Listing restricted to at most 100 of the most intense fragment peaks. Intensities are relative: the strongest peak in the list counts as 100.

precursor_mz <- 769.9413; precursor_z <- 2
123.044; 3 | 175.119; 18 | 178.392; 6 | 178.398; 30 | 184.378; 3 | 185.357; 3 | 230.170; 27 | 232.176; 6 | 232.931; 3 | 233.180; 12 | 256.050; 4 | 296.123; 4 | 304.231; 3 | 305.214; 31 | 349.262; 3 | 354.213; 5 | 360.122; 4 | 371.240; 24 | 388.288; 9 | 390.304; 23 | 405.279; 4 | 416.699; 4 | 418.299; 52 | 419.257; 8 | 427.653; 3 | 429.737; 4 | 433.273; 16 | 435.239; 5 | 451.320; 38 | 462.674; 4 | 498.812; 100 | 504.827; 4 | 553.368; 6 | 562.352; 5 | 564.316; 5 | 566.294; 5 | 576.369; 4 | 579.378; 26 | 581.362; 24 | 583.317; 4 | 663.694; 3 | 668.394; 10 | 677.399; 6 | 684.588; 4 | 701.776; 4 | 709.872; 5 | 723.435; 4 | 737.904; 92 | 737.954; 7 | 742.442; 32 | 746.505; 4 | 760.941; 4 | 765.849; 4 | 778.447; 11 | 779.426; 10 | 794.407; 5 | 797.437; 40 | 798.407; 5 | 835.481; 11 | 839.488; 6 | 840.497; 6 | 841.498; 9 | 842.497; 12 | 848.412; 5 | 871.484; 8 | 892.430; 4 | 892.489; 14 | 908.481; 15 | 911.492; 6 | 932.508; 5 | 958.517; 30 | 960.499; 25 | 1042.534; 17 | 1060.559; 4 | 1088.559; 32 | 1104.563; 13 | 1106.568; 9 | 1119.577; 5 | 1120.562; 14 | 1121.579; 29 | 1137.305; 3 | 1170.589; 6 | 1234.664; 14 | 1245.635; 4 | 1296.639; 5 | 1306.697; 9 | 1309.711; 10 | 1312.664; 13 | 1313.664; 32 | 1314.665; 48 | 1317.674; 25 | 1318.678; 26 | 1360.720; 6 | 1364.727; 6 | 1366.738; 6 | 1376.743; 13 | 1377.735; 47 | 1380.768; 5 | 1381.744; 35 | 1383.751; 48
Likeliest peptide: (tmtpro)-LYSEYQK(tmtpro)
Assignment confidence: high
Mods: a TMTpro tag on the N-terminus and a TMTpro tag on K7; Calculated monoisotopic mass: 1537.8637 Da; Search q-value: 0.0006
Assigned peaks: intact tag (305.214), a1 (390.304), b1 (418.299), y1 (451.320), a2 (553.368), y2-NH3 (562.352), y2 (579.378), b2 (581.362), b3 (668.394), y3 (742.442), parent-H2O²⁺ (760.941), b4-H2O (779.426), b4 (797.437), y4 (871.484), a5 (932.508), y5 (958.517), b5 (960.499), a6 (1060.559), b6 (1088.559), y6-NH3 (1104.563), y6 (1121.579)

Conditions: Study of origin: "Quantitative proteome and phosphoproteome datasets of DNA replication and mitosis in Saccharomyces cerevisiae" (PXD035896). organism=Saccharomyces cerevisiae. Sample conditions: strain: W303; material: cells; genotype: wild type; medium: YEPD (yeast extract, peptone, glucose); method: TMT isobaric labelling. Enzymatic digestion was performed using trypsin. Fragmented using HCD.